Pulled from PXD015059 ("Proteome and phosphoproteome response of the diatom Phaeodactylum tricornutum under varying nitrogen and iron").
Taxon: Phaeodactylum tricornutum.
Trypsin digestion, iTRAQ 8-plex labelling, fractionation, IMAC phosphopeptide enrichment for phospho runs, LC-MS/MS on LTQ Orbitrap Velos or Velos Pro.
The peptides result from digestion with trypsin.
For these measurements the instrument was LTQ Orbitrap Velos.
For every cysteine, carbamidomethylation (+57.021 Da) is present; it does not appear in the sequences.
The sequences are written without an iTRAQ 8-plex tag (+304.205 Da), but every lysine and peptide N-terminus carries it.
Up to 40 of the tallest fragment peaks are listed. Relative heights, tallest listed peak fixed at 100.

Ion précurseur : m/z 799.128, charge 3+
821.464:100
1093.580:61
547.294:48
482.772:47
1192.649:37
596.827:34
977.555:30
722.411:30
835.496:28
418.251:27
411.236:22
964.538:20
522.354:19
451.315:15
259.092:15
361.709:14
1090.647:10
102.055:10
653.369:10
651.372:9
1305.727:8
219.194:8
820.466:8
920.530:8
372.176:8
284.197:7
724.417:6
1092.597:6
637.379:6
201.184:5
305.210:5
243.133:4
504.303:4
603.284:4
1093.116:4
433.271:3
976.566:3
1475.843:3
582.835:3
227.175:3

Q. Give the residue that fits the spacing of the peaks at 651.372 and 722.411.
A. The difference is 71.039, which corresponds to alanine (A), residue mass 71.037.

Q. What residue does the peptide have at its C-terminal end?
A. The residue is lysine (K).

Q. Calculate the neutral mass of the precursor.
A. 2394.362 Da, where the mass equals 3 times (m/z − 1.00728).

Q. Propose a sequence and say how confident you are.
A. {"GAAFALEEVILGVPSDAK": "99%"}

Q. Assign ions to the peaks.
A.
y1: 451.315
y2: 522.354
y3: 637.379
y4: 724.417
y5: 821.464
y5^2+: 411.236
y6: 920.530
y7: 977.555
y8: 1090.647
b2: 433.271
b3: 504.303
b4: 651.372
b5: 722.411
b6: 835.496
b7: 964.538
b8: 1093.580
b9: 1192.649
b10: 1305.727
b12: 1475.843
internal IL: 227.175
internal LE: 243.133
internal EE: 259.092
internal ILG: 284.197
internal LEE: 372.176
immonium E: 102.055
whole tag: 305.210

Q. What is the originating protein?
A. ER membrane protein complex subunit 2 (PTTT1_LOCUS43614, A0A8J9TVU8), residues 123 to 140.

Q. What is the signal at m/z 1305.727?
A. At m/z 1305.727: b10, corresponding to the first 10 residues (GAAFALEEVI), charge 1+.

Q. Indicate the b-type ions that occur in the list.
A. b2, b3, b4, b5, b6, b7, b8, b9, b10 and b12.